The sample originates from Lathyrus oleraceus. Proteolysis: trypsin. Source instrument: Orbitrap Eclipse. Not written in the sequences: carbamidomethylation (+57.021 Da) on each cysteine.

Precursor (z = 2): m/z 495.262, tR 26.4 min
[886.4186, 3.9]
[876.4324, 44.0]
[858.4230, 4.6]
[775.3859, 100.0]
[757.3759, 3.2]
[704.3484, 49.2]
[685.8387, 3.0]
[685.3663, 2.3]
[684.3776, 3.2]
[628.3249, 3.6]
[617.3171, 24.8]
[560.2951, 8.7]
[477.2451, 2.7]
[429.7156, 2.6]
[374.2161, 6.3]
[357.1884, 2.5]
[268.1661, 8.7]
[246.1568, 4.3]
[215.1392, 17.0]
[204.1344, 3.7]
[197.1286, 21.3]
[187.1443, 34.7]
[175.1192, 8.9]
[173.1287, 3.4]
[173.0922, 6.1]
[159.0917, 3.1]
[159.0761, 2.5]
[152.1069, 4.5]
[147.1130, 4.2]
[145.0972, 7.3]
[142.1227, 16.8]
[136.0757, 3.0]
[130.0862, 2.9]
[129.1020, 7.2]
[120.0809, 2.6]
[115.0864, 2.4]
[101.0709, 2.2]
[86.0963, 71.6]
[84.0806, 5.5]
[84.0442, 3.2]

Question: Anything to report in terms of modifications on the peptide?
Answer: Nope.

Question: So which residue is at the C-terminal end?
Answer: The residue is arginine (R).

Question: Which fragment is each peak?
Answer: 175.1192 -> y1, 246.1568 -> y2, 374.2161 -> y3, 560.2951 -> y4, 617.3171 -> y5, 704.3484 -> y6, 775.3859 -> y7, 876.4324 -> y8, 215.1392 -> b2, 357.1884 -> y3-17, 757.3759 -> y7-18, 858.4230 -> y8-18, 429.7156 -> y8-18^2, 197.1286 -> b2-18, 268.1661 -> b3-18, 187.1443 -> a2, 145.0972 -> int(TA-28), 159.0761 -> int(AS), 173.0922 -> int(TA), 84.0442 -> imm(Q-17), 86.0963 -> imm(L/I), 101.0709 -> imm(Q), 159.0917 -> imm(W)

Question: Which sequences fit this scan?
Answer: ITASGWQAR 99%